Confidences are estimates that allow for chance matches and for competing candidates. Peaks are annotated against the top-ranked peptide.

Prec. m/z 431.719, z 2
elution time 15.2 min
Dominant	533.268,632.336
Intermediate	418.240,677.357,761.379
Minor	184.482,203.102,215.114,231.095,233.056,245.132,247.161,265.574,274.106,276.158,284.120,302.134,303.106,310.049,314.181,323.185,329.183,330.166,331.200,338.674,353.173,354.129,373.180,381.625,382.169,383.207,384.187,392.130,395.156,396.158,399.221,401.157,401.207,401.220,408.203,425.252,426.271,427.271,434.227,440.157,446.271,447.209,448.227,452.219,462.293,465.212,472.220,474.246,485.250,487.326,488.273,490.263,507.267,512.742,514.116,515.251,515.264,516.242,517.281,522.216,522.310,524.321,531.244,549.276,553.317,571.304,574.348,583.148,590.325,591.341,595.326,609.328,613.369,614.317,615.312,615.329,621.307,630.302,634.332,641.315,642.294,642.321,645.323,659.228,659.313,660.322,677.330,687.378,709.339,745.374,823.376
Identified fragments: 418.24 = y4, 533.27 = y5, 632.34 = y6, 761.38 = y7, 231.10 = b2, 330.17 = b3, 215.11 = y2-NH3, 314.18 = y3-NH3, 516.24 = y5-NH3, 615.31 = y6-NH3, 203.10 = a2, 302.13 = internal VDS
Candidates, best first:
- TEVDSVGR 0.99
Elemental formula: C34H59N11O15 | Theoretical neutral mass: 861.4192 Da | Explained intensity: 60% | Order not shown by the fragments: S5-R8

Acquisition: This sample is of Caulobacter vibrioides NA1000 origin. Recorded for this sample: strain: NA1000; material: whole cells. Proteolysis: trypsin. Data acquired on timsTOF Pro.